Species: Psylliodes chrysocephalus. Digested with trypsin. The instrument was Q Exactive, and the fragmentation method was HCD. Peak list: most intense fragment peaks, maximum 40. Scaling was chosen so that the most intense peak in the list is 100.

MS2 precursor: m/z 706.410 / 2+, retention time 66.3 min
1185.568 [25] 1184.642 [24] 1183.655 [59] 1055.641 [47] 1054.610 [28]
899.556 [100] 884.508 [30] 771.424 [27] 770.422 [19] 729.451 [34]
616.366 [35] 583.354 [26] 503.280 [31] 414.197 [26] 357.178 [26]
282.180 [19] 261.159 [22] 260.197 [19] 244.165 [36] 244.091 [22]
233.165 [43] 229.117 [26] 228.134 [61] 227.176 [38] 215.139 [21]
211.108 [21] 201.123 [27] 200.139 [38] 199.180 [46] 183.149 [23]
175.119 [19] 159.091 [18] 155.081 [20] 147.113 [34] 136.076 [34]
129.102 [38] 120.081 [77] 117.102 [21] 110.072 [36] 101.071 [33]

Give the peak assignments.
imm(Q)	101.071
y1-H2O	129.102
y1	147.113
a2	201.123
b2-H2O	211.108
b2	229.117
y2	260.197
b3	357.178
b4	414.197
y4	503.280
y11-H2O²⁺	583.354
y5	616.366
y6	729.451
y8	899.556
y10	1055.641

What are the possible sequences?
{"LDQGVGLIINELK": "confident, 99%"}

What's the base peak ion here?
m/z 899.556 represents y8, namely the last 8 residues (GLIINELK), charge 1+.

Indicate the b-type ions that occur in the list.
b2, b3 and b4.